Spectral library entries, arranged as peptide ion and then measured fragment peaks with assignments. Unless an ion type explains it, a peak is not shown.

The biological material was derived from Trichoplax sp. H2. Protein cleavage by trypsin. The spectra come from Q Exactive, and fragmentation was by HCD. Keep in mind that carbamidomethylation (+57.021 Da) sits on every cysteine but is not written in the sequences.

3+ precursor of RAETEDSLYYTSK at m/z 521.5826
74.061[0.06] y1 2+,
84.045[0.20] imm E-H2O,
84.081[0.42] imm K-NH3,
86.097[1.00] imm L/I,
88.040[0.16] imm D,
102.055[0.24] imm E,
129.102[0.53] y1-H2O,
130.086[0.15] y1-NH3,
136.075[0.40] imm Y,
147.113[0.28] y1,
234.144[0.14] y2,
335.192[0.14] y3,
440.224[0.07] b4-H2O,
458.237[0.06] b4,
498.257[0.15] y4,
587.277[0.08] b5,
661.319[0.21] y5,
702.304[0.14] b6,
789.335[0.12] b7
Estimated probability: 99%

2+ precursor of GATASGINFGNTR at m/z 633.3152
101.071[0.22] a2,
120.081[0.04] imm F,
129.066[0.19] b2,
145.097[0.19] int(AT-CO),
155.081[0.13] int(AT-H2O),
173.092[0.29] int(AT),
175.119[0.20] y1,
212.103[0.80] b3-H2O,
216.098[0.08] int(NT),
230.113[0.53] b3,
242.115[0.08] int(TAS-H2O),
260.123[0.03] int(TAS),
273.155[0.05] a4,
276.166[0.09] y2,
283.140[0.54] b4-H2O,
301.151[0.14] b4,
317.144[0.04] int(TASG),
370.169[0.17] b5-H2O,
388.185[0.04] b5,
390.207[0.07] y3,
427.195[0.05] b6-H2O,
445.202[0.03] b6,
447.231[0.43] y4,
540.275[0.03] b7-H2O,
560.280[0.13] y11-H2O 2+,
594.300[0.28] y5,
708.340[0.71] y6,
821.432[0.27] y7,
878.447[0.89] y8,
947.466[0.10] y9-H2O,
965.478[1.00] y9,
1036.507[0.16] y10
Estimated probability: 99%

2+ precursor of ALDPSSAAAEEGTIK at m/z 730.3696
129.102[0.26] y1-H2O,
130.086[0.08] y1-NH3,
147.112[0.20] y1,
157.097[0.09] int(PS-CO),
157.133[1.00] a2,
167.081[0.04] int(PS-H2O),
185.092[0.40] int(PS),
185.128[0.57] b2,
201.087[0.05] int(AE),
213.086[0.07] int(DP),
229.118[0.08] int(LD),
254.114[0.08] int(PSS-H2O),
260.195[0.05] y2,
272.123[0.06] int(PSS),
282.109[0.07] int(DPS-H2O),
300.119[0.09] int(DPS),
300.154[0.43] b3,
418.262[0.07] y4,
547.308[0.10] y5,
580.792[0.92] y12 2+,
638.308[0.07] y13 2+,
676.344[0.20] y6,
747.391[0.39] y7,
818.422[0.72] y8,
889.461[0.33] y9,
976.487[0.52] y10,
1063.523[0.41] y11,
1160.574[0.56] y12,
1275.603[0.24] y13
Estimated probability: 99%

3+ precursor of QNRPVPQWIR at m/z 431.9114
101.071[0.25] a1,
158.092[0.06] y1-NH3,
159.091[0.52] imm W,
175.119[0.84] y1,
200.108[0.06] b3 2+,
226.118[0.31] int(PQ),
229.132[0.06] y3-NH3 2+,
288.203[0.27] y2,
289.163[0.18] b5-H2O 2+,
341.685[0.33] y5-NH3 2+,
350.201[0.54] y5 2+,
382.183[0.91] b3-NH3,
399.210[0.23] b3,
401.718[0.08] b7-H2O 2+,
425.907[0.85] prec-H2O 3+,
457.257[0.06] y3-NH3,
474.282[1.00] y3,
479.237[0.07] b4-NH3,
526.311[0.08] y8 2+,
567.339[0.32] a5,
578.308[0.52] b5-NH3,
583.333[0.10] y9 2+,
585.315[0.26] y4-NH3,
595.329[0.44] b5,
602.340[0.42] y4,
692.384[0.05] b6,
699.395[0.79] y5
Estimated probability: 99%